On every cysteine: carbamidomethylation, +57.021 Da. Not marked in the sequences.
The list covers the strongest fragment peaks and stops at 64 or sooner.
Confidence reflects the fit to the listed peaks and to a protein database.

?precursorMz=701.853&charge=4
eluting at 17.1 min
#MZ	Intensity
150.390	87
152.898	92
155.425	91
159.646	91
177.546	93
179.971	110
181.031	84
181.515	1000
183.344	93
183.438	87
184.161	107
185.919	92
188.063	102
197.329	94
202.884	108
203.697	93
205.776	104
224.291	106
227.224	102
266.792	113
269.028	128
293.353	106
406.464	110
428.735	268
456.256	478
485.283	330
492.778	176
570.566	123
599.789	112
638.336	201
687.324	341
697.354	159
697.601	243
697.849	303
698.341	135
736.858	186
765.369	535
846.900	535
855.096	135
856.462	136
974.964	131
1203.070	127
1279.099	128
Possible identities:
1) SRIQKEELQYGVSNSNDGTNKPSPR (highly likely, 90%)
Chemical formula: C116H190N38O43 | Monoisotopic mass: 2803.3849 Da | Bonds covered: 8 of 24 | Measured neutral mass: 2803.383 Da
Fragment matches: 456.256 [y4], 856.462 [y8], 428.735 [y8++], 687.324 [y13++], 736.858 [y14++], 765.369 [y15++], 846.900 [y16++], 485.283 [b4], 492.778 [b8++], 638.336 [b10++], 974.964 [b17++], 697.354 [prec-H2O++++], 697.601 [prec-NH3++++], 697.849 [prec-NH3++++ iso1]

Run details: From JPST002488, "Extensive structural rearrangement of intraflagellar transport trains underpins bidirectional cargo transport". The sample was taken from Chlamydomonas reinhardtii. The sample: strain: CC-4422 (dhc1b-3, mt+); genotype: dhc1b-3 temperature-sensitive dynein-2 heavy chain mutant; material: cilia; treatment: 34 °C for 10 hours, in situ DSSO cross-linking; medium: Tris-acetate-phosphate (TAP); extract: DSSO cross-linked peptides, size exclusion chromatography fraction; fraction: SEC C4. The digestion used trypsin. Instrument: Orbitrap Eclipse.